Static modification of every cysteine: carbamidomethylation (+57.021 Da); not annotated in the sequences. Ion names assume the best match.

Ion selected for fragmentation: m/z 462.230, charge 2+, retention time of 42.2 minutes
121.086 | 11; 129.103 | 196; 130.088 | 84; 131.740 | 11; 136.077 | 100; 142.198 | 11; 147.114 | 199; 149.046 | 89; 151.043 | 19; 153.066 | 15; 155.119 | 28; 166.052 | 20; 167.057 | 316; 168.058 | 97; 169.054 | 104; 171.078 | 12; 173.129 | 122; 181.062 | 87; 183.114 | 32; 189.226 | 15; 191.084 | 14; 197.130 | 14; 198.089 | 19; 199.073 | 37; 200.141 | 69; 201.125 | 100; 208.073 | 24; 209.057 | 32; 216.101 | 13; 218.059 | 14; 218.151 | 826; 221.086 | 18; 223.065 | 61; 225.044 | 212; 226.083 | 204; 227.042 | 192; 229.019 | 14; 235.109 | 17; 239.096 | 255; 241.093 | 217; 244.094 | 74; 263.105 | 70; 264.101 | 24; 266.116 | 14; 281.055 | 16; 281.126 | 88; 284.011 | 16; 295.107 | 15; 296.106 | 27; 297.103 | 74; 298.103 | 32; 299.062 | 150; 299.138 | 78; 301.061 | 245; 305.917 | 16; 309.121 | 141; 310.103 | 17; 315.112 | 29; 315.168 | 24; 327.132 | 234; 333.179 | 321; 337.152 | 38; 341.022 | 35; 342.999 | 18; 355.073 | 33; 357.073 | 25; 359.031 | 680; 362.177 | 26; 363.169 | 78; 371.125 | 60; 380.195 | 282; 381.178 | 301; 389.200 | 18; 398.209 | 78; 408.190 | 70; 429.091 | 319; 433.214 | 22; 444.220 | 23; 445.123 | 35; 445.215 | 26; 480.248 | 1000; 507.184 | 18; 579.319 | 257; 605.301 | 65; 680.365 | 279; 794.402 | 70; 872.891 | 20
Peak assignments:
129.10	y1-H2O
130.09	y1-NH3
147.11	y1
200.14	y2-H2O
201.13	y2-NH3
216.10	a2
218.15	y2
226.08	b2-H2O
244.09	b2
315.17	y3-H2O
327.13	b3-H2O
333.18	y3
433.21	VFDA internal
480.25	y4
579.32	y5
680.37	y6
794.40	y7
First choice: Q[Deamidated]NTVFDAK
Assignment confidence: very strong
Modifications: deamidation on Q1
Calculated monoisotopic mass: 922.4396 Da
Explained intensity: 42%
Order taken from the database: none

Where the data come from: Species of origin: Homo sapiens. Fragmentation was carried out by HCD.